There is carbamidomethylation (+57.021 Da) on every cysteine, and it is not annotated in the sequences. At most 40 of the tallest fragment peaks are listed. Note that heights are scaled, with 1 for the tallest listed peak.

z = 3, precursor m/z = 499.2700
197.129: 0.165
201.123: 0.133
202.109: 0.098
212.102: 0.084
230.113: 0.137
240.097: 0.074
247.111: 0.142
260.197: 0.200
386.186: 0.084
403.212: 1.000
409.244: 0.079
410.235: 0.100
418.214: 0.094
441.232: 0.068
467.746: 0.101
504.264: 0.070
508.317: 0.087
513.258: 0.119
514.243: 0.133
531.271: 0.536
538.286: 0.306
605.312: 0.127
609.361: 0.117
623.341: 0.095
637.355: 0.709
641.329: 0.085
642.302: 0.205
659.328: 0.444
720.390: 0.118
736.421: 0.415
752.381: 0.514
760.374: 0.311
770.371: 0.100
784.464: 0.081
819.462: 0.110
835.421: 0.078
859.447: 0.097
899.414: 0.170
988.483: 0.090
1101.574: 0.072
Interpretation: VPPTLEVTQQPMR 99%
PTMs: none | Error: +1.1 ppm | Bond coverage: 8 of 12 | Precursor neutral mass: 1494.788 Da
Peak identities: 403.212 -> y3 | 202.109 -> y3++ | 531.271 -> y4 | 659.328 -> y5 | 760.374 -> y6 | 859.447 -> y7 | 988.483 -> y8 | 1101.574 -> y9 | 197.129 -> b2 | 508.317 -> b5 | 637.355 -> b6 | 736.421 -> b7 | 386.186 -> y3-NH3 | 513.258 -> y4-H2O | 514.243 -> y4-NH3 | 642.302 -> y5-NH3 | 641.329 -> y11-H2O++ | 819.462 -> b8-H2O | 609.361 -> a6 | 201.123 -> VT internal | 212.102 -> TQ-H2O internal | 230.113 -> TQ internal | 409.244 -> PPTL internal | 441.232 -> PTLE internal | 538.286 -> PPTLE internal

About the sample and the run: Derived from Homo sapiens. Experimental condition: material: exosomes (extracellular vesicles) from AML blasts; clinical group: acute myeloid leukemia; method: LC-MS/MS, Q Exactive. Digestion of the proteins employed trypsin. Precursors were fragmented using HCD.